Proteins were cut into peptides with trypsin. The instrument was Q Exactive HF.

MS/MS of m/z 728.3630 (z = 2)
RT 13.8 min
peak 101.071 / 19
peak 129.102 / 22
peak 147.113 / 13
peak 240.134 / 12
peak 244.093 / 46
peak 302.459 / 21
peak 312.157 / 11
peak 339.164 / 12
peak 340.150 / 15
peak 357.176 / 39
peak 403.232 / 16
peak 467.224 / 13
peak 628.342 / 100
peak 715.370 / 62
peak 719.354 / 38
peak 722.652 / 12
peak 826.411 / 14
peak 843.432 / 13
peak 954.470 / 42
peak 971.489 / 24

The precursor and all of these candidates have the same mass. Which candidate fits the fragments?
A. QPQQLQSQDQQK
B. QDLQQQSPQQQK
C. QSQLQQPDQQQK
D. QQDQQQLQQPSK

B fits best. How many b and y ions match? 2 for A, 8 for B, 2 for C and 1 for D.

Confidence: confident, 99%
Peak labels: 628.34 y5, 715.37 y6, 244.09 b2, 954.47 y8-NH3, 357.18 b3, 719.35 prec-H2O 2+, 971.49 y8, 129.10 y1-H2O, 101.07 a1, 403.23 y3, 340.15 b3-NH3, 826.41 y7-NH3, 843.43 y7, 147.11 y1, 467.22 b4-H2O, 339.16 b3-H2O